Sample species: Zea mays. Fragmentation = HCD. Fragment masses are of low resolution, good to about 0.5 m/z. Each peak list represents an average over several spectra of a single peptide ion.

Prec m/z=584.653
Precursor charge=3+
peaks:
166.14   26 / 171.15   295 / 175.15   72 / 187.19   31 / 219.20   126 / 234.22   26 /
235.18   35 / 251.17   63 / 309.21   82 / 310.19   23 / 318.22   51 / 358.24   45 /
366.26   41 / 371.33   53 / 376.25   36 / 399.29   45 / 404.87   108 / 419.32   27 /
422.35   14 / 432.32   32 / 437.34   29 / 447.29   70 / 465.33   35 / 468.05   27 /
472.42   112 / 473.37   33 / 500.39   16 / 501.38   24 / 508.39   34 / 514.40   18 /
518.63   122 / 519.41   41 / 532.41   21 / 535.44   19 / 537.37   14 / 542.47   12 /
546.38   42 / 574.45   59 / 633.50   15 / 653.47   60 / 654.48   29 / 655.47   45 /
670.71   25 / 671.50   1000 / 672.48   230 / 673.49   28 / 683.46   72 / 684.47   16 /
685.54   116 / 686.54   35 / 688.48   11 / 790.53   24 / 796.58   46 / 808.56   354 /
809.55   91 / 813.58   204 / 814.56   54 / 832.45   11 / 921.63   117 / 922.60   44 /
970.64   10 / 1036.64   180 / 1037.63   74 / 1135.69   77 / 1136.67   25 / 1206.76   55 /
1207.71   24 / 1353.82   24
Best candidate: VAEVFAVDIHPAATVGR
ID confidence: 0.99
Mods: none
Monoisotopic mass: 1750.9366 Da
Intensity explained: 71%
Cleavages seen: 11 of 16
Residues whose order the peaks leave open: V1-A2, E3-V4, T14-G16
Assignments: {"171.15": "b(2)", "175.15": "y(1)", "309.21": "b(6)++", "371.33": "a(4)", "399.29": "b(4)", "404.87": "y(8)++", "432.32": "y(4)", "518.63": "y(10)++", "532.41": "b(10)-H2O++", "546.38": "b(5)", "574.45": "y(6)", "653.47": "y(7)-H2O", "671.50": "y(7)", "672.48": "y(7) M+1", "790.53": "y(8)-H2O", "808.56": "y(8)", "809.55": "y(8) M+1", "813.58": "b(8)-H2O", "814.56": "b(8)-H2O M+1", "921.63": "y(9)", "922.60": "y(9) M+1", "1036.64": "y(10)", "1037.63": "y(10) M+1", "1135.69": "y(11)", "1136.67": "y(11) M+1", "1206.76": "y(12)", "1207.71": "y(12) M+1", "1353.82": "y(13)"}